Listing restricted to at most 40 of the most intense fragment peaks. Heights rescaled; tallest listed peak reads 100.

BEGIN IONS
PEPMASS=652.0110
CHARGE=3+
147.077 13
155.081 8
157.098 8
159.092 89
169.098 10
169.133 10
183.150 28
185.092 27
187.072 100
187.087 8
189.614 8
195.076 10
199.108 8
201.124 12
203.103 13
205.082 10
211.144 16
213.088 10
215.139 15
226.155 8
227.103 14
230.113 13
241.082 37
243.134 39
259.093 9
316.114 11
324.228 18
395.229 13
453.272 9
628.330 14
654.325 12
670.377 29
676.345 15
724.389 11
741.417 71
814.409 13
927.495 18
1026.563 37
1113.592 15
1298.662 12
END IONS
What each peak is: 205.082: y2 +EG | 169.098: b2 +AP | 628.330: b6 | 741.417: b7 +I | 927.495: b8 +W | 1026.563: b9 +V | 1113.592: b10 +S | 187.072: y2-H2O | 316.114: y3-H2O | 724.389: b7-NH3 | 157.098: int SP-CO | 183.150: int PI-CO | 185.092: int SP | 203.103: int TT | 211.144: int PI | 215.139: int TI | 226.155: int PK | 241.082: int EE-H2O | 243.134: int LE | 259.093: int EE | 324.228: int PIL | 395.229: int PSPI | 453.272: int PILE | 670.377: int PKETTI | 159.092: W immonium
Ranked matches: {"APKETTIWVSPSPILEEG": 0.90}
Mods: none
Monoisotopic mass: 1953.0095 Da
Precursor mass error: +0.8 ppm
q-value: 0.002
Taxon: Mus musculus

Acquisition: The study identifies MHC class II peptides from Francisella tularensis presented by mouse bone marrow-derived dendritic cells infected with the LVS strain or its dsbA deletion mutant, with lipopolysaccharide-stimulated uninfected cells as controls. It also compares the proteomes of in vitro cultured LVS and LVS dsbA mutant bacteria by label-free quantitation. MHC-II (I-Ab) complexes were immunoprecipitated with Y-3P antibody, acid-eluted and cleaned by SCX and C18 solid-phase extraction. Bacterial pellets were lysed in SDC and digested with Lys-C/trypsin. Nano-LC C18 reversed phase with positive-mode HCD DDA on a Q Exactive. The peptides were not produced by a protease digestion step. The data come from Q Exactive.